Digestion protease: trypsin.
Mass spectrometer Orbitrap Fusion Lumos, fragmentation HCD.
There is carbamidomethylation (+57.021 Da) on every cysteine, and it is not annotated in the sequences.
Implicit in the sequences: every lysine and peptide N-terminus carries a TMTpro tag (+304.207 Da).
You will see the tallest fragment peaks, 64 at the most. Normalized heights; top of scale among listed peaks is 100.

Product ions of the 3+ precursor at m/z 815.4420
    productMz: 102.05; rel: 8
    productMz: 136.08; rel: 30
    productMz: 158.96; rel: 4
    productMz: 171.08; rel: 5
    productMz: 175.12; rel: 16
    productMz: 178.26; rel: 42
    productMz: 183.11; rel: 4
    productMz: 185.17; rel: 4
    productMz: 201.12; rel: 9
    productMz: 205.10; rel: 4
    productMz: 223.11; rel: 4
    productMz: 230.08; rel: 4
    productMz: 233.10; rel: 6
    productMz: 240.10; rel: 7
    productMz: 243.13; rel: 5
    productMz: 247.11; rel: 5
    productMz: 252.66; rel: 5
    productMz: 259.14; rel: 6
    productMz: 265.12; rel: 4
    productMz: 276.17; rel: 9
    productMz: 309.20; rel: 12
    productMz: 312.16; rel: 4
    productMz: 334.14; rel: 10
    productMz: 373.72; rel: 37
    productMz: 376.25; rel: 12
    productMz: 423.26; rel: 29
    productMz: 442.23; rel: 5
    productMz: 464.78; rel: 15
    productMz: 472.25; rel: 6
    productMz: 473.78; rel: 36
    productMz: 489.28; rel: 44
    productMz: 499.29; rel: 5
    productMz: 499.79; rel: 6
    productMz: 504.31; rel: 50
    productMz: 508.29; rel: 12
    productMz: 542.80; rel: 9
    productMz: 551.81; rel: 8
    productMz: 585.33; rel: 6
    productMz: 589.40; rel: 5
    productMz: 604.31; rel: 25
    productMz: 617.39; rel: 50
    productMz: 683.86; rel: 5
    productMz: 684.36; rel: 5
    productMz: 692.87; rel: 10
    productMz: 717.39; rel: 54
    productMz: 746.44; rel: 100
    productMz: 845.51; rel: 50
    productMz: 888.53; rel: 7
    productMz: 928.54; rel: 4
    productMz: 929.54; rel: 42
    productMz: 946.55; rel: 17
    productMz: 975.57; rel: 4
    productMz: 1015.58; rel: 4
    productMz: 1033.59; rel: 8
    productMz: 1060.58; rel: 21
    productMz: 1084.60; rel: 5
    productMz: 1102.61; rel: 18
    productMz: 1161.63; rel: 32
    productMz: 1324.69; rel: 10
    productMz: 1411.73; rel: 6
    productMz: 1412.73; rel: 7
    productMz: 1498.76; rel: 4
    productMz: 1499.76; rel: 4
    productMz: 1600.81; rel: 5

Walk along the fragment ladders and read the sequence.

Given a precursor m/z of 815.4420 and a charge of 3+, the neutral mass equals 2443.304 Da.

Here is the y series, read from the C-terminus and starting from water plus a proton (19.018):
y1 175.12: +156.10 = R
y2 276.17: +101.05 = T
y4 489.28: +213.11 = possibly G + R, or N + V (order not shown)
y5 604.31: +115.03 = D
y6 717.39: +113.08 = L/I
y8 929.54: +212.15 = possibly L/I + V (order not shown)
y9 1060.58: +131.04 = M
y10 1161.63: +101.05 = T
y11 1324.69: +163.06 = Y
y12 1411.73: +87.04 = S
y13 1498.76: +87.03 = S
Subtracting the last y ion from MH+: 945.55 = a gap (residues unknown)

b series from the N-terminal end, starting value H+ (1.007):
b1 376.25: +375.24 = A with the terminal +304.21
b2 504.31: +128.06 = Q
b3 617.39: +113.08 = L/I
b4 746.44: +129.05 = E
b5 845.51: +99.07 = V
b6 946.55: +101.04 = T
b7 1033.59: +87.04 = S

The steps fix AQLEVTSSYTM{212.15}LD{213.11}TR, where a mass stands for residues that they leave open. L is written for L/I.

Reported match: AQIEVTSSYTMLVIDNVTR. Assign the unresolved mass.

212.15 Da is LV, whose residues add up to 212.152.
213.11 Da is NV, whose residues add up to 213.111.
Calculated mass 2443.295 Da; observed 2443.304 Da.

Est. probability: 0.99
Fragment ions: b4 (746.44), y6 (717.39), b3 (617.39), b5 (845.51), b2 (504.31), y4 (489.28), y8 (929.54), y10 (1161.63), imm. Y (136.08), y5 (604.31), y9 (1060.58), b8-H2O (1102.61), b6 (946.55), y1 (175.12), b1 (376.25), y11 (1324.69), int VT (201.12), y2 (276.17), imm. E (102.05), b7 (1033.59), y12+i (1412.73), int TM (233.10), y4-NH3 (472.25), y2-NH3 (259.14), y12 (1411.73), int VIDN (442.23), int YT-H2O (247.11), int IE (243.13), a3 (589.40), y13+i (1499.76), b6-H2O (928.54), y13 (1498.76), int YT (265.12), int DN (230.08), int TM-CO (205.10), int VT-H2O (183.11), b7-H2O (1015.58)